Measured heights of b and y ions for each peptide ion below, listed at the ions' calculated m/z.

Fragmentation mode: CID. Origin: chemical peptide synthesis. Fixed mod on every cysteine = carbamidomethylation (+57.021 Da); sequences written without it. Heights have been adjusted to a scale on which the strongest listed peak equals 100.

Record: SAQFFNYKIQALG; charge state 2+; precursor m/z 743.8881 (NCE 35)
260.160|2 y3
287.135|2 b3
388.219|2 y4
434.203|5 b4
501.303|2 y5
581.272|10 b5
614.311|5 b10(2+)
629.398|7 y6
649.830|70 b11(2+)
664.854|7 y11(2+)
695.315|4 b6
700.372|3 y12(2+)
706.372|100 b12(2+)
792.461|5 y7
858.378|12 b7
906.504|9 y8
986.473|4 b8
1053.573|7 y9
1099.557|7 b9
1200.641|5 y10
1227.616|10 b10
1298.653|6 b11

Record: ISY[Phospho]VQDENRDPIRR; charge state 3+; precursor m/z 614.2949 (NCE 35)
175.119|1 y1
201.123|3 b2
222.656|1 y3(2+)
271.182|91 y4(2+)
328.696|2 y5(2+)
331.220|3 y2
406.746|1 y6(2+)
444.304|8 y3
463.768|12 y7(2+)
528.289|54 y8(2+)
541.357|17 y4
543.221|9 b4
585.802|17 y9(2+)
593.250|3 b9(2+)
649.832|17 y10(2+)
650.764|2 b10(2+)
656.384|2 y5
671.280|4 b5
699.290|28 b11(2+)
786.307|10 b6
812.485|9 y6
820.881|61 y12(2+)
833.883|21 b13(2+)
864.397|100 y13(2+)
915.350|1 b7
1300.521|36 b10

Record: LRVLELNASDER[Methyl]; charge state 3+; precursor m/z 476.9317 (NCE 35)
185.134|2 b3(2+)
189.135|2 y1
217.106|1 y3(2+)
260.622|4 y4(2+)
270.192|2 b2
296.140|11 y5(2+)
306.197|6 b5(2+)
318.177|16 y2
353.162|24 y6(2+)
362.739|24 b6(2+)
369.261|1 b3
409.704|14 y7(2+)
419.761|52 b7(2+)
433.204|49 y3
455.279|100 b8(2+)
482.345|6 b4
498.795|14 b9(2+)
520.236|79 y4
556.309|9 b10(2+)
580.301|2 y10(2+)
591.273|37 y5
611.388|24 b5
620.830|2 b11(2+)
705.316|12 y6
724.472|20 b6
838.515|8 b7
909.552|2 b8

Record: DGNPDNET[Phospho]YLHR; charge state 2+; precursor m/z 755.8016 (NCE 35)
287.099|5 b3
312.178|14 y2
384.151|1 b4
425.262|17 y3
499.178|6 b5
506.716|4 y7(2+)
564.229|52 y8(2+)
588.325|19 y4
613.221|100 b6
668.746|1 b11(2+)
669.777|14 y10(2+)
698.288|94 y11(2+)
742.264|4 b7
769.339|5 y5
898.382|5 y6
1012.425|14 y7
1086.341|1 b9
1127.452|8 y8
1199.425|3 b10
1224.505|11 y9
1336.484|6 b11
1338.547|1 y10

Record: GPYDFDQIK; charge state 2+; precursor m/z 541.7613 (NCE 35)
155.081|3 b2
260.197|6 y2
318.145|18 b3
388.255|12 y3
433.172|29 b4
464.724|24 y7(2+)
503.282|31 y4
513.251|31 y8(2+)
580.240|11 b5
650.351|60 y5
695.267|12 b6
765.378|100 y6
823.326|5 b7
928.441|65 y7
936.410|15 b8

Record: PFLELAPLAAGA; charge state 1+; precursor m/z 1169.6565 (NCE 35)
487.255|6 b4
499.287|31 y6
570.325|8 y7
600.339|5 b5
671.376|44 b6
683.409|3 y8
768.429|7 b7
812.451|3 y9
881.513|22 b8
925.535|2 y10
952.550|60 b9
1023.587|100 b10
1080.609|46 b11

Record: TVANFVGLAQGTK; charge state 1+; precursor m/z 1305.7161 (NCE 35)
433.241|8 y4
504.278|39 y5
533.272|4 b5
617.362|18 y6
632.340|4 b6
674.383|100 y7
689.362|1 b7
773.452|35 y8
802.446|10 b8
873.483|10 b9
920.520|26 y9
1001.541|11 b10
1034.563|35 y10
1058.563|9 b11
1105.600|63 y11
1159.611|6 b12
1204.668|4 y12

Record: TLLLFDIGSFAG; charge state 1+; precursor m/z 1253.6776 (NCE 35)
551.282|2 y6
666.309|5 y7
703.403|6 b6
813.378|4 y8
816.487|9 b7
873.508|5 b8
926.462|6 y9
960.540|11 b9
1039.546|2 y10
1107.609|35 b10
1152.630|5 y11
1178.646|100 b11

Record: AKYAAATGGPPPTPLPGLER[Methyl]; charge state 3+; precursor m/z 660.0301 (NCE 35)
200.139|2 b2
293.171|8 y5(2+)
318.177|2 y2
363.203|4 b3
367.695|1 b8(2+)
398.240|21 y7(2+)
431.261|1 y3
434.240|9 b4
444.732|4 b10(2+)
448.764|2 y8(2+)
488.283|7 y4
493.259|8 b11(2+)
497.290|2 y9(2+)
505.277|15 b5
541.785|3 b12(2+)
545.816|23 y10(2+)
576.314|23 b6
585.336|100 y5
592.309|38 b13(2+)
594.343|32 y11(2+)
622.854|15 y12(2+)
640.835|10 b14(2+)
651.364|20 y13(2+)
677.362|16 b7
697.377|19 b15(2+)
698.420|13 y6
701.888|20 y14(2+)
734.383|8 b8
737.407|12 y15(2+)
745.904|2 b16(2+)
772.925|10 y16(2+)
774.414|4 b17(2+)
791.405|27 b9
795.472|58 y7
808.444|3 y17(2+)
830.956|3 b18(2+)
888.457|12 b10
889.975|8 y18(2+)
895.478|1 b19(2+)
896.520|8 y8
985.510|3 b11
993.573|15 y9
1082.563|2 b12
1090.625|5 y10
1183.611|19 b13
1393.747|2 b15

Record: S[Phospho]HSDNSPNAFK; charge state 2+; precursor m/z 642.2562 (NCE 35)
294.181|36 y2
305.065|35 b2
365.218|11 y3
392.097|9 b3
446.712|7 y8(2+)
479.261|3 y4
495.669|4 b9(2+)
507.124|19 b4
558.757|17 y10(2+)
569.203|6 b10(2+)
576.314|100 y5
621.166|17 b5
663.346|28 y6
708.198|12 b6
777.389|38 y7
892.416|61 y8
919.294|7 b8
979.448|70 y9
990.331|18 b9
1137.400|18 b10

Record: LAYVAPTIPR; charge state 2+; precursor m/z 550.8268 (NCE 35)
185.128|3 b2
272.172|11 y2
327.700|1 y6(2+)
348.192|15 b3
447.260|28 b4
458.766|35 y8(2+)
494.285|1 y9(2+)
518.297|73 b5
583.356|100 y5
654.393|62 y6
753.462|21 y7
829.482|10 b8
916.525|14 y8

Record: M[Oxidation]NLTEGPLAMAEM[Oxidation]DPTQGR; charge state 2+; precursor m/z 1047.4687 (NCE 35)
360.199|7 y3
375.170|13 b3
461.247|4 y4
476.217|11 b4
510.724|3 y9(2+)
558.299|76 y5
576.245|7 y10(2+)
605.260|8 b5
662.281|7 b6
673.326|21 y6
716.832|4 y13(2+)
745.342|13 y14(2+)
809.864|9 y15(2+)
820.362|27 y7
860.387|16 y16(2+)
872.418|7 b8
916.930|20 y17(2+)
943.455|36 b9
949.404|47 y8
973.951|13 y18(2+)
1020.441|92 y9
1074.496|19 b10
1145.533|17 b11
1151.482|96 y10
1222.519|57 y11
1274.576|15 b12
1335.603|7 y12
1421.611|20 b13
1432.656|49 y13
1489.677|100 y14
1536.638|41 b14
1618.720|31 y15
1633.691|3 b15
1719.768|25 y16
1734.738|3 b16
1862.797|19 b17
1919.818|7 b18

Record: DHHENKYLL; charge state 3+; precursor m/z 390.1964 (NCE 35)
132.102|23 y1
195.580|3 b3(2+)
245.186|4 y2
253.093|15 b2
260.101|7 b4(2+)
317.122|5 b5(2+)
325.697|3 y5(2+)
381.170|15 b6(2+)
458.748|9 y7(2+)
462.702|21 b7(2+)
519.195|100 b4
527.277|3 y8(2+)
536.344|5 y4
633.238|3 b5
650.387|6 y5
761.333|3 b6